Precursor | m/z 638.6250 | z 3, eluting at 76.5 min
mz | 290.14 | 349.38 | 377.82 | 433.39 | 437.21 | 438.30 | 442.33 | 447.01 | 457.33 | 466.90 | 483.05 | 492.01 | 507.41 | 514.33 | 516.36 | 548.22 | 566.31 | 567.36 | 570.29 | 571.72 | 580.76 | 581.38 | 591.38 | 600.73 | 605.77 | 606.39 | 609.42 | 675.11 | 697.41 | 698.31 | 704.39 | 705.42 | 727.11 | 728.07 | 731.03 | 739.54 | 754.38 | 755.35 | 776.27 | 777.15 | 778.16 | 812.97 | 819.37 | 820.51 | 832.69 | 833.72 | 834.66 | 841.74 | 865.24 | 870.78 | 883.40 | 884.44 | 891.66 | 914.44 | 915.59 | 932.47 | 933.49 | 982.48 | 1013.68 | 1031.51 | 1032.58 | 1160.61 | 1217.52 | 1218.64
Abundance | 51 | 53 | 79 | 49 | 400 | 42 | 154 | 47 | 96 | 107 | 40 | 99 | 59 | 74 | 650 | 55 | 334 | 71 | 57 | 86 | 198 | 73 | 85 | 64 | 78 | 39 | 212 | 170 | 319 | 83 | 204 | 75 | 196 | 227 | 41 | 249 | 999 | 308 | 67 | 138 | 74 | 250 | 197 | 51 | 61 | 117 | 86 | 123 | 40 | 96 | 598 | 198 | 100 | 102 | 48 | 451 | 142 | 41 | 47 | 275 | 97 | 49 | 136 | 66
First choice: TMQTELDLVEGMEFDR
Chance of being right: 0.99
Calculated mass: 1912.8547 Da | Precursor error: -0.8 ppm | Cleavages seen: 13 of 15 | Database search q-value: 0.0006 | Protein: Chaperonin GroEL (groEL, A0A1M5YVS5) | Species: Butyrivibrio fibrisolvens | Residues the ladder does not order: T1-M2, Q3-T4
Fragment annotation: 290.14 = y2 | 437.21 = y3 | 566.31 = y4 | 697.41 = y5 | 349.38 = y5(2+) | 754.38 = y6 | 377.82 = y6(2+) | 883.40 = y7 | 442.33 = y7(2+) | 982.48 = y8 | 492.01 = y8(2+) | 605.77 = y10(2+) | 727.11 = y12(2+) | 841.74 = y14(2+) | 591.38 = b5 | 704.39 = b6 | 819.37 = b7 | 932.47 = b8 | 466.90 = b8(2+) | 1031.51 = b9 | 516.36 = b9(2+) | 1160.61 = b10 | 580.76 = b10(2+) | 1217.52 = b11 | 609.42 = b11(2+) | 675.11 = b12(2+) | 739.54 = b13(2+) | 812.97 = b14(2+) | 870.78 = b15(2+) | 914.44 = b8-H2O | 507.41 = b9-H2O(2+) | 571.72 = b10-H2O(2+) | 438.30 = y3+i | 567.36 = y4+i | 698.31 = y5+i | 705.42 = b6+i | 755.35 = y6+i | 820.51 = b7+i | 884.44 = y7+i | 915.59 = b8-H2O+i | 933.49 = b8+i | 1032.58 = b9+i | 1218.64 = b11+i

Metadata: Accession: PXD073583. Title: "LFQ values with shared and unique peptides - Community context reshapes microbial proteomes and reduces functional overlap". Synthetic consortia of gut-derived bacteria were grown as single cultures, pairwise cultures and four-member communities in YCFA medium with wheat straw fiber or fructose as the carbon source. Proteomes of cell pellets and supernatants were profiled to test how community partners, versus carbon source, shape each species' protein abundance and functional overlap. Recorded for this sample: medium: YCFA medium. Protease for the digest: trypsin. Spectra were acquired by CID fragmentation. MS2 resolution: low (0.5 m/z tolerance).